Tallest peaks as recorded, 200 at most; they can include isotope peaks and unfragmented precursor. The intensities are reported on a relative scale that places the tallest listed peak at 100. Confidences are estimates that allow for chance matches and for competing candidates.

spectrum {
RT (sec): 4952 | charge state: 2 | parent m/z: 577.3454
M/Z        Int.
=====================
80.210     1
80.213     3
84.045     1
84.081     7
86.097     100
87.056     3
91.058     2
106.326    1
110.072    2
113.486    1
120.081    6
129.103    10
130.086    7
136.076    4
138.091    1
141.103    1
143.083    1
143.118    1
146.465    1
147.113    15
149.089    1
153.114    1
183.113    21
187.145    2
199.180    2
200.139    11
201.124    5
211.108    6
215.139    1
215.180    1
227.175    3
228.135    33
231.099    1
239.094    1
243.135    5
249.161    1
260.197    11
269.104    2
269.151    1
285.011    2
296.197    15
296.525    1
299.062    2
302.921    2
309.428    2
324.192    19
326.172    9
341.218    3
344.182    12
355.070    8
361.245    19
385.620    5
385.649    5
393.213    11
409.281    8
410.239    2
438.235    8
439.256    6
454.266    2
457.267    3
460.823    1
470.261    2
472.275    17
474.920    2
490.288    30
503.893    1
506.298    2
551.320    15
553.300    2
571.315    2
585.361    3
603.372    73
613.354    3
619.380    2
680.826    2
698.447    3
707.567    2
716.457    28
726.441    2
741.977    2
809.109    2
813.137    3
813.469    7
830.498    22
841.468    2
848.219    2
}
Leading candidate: (pyro)-QVLNIIETLK
Probability: 0.99
PTMs: cyclisation to pyroglutamate on the N-terminus; Error: +0.7 ppm; Bonds covered: 8 of 9; Source protein: DNA topoisomerase 1 (topA, A0AAE6ISX4); Measured neutral mass: 1152.676 Da
Peak identities: 84.045 a1; 84.081 imm(K-NH3); 86.097 imm(L/I); 87.056 imm(N); 129.103 y1-H2O; 130.086 y1-NH3; 147.113 y1; 183.113 a2; 187.145 int(TL-CO); 199.180 int(II-CO); 200.139 int(LN-CO); 211.108 b2; 215.139 int(TL); 227.175 int(II); 228.135 int(LN); 231.099 int(ET); 243.135 int(IE); 260.197 y2; 296.197 a3; 324.192 b3; 326.172 int(IET-H2O); 341.218 int(LNI); 344.182 int(IET); 361.245 y3; 410.239 a4; 438.235 b4; 457.267 int(IIET); 470.261 int(NIIE); 472.275 y4-H2O; 490.288 y4; 551.320 b5; 585.361 y5-H2O; 603.372 y5; 698.447 y6-H2O; 716.457 y6; 813.469 y7-NH3; 830.498 y7

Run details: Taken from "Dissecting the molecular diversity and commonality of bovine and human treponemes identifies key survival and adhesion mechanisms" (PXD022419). Sample conditions: organism: Treponema phagedenis; material: cell pellet. Digested with trypsin. Instrument of acquisition: Q Exactive.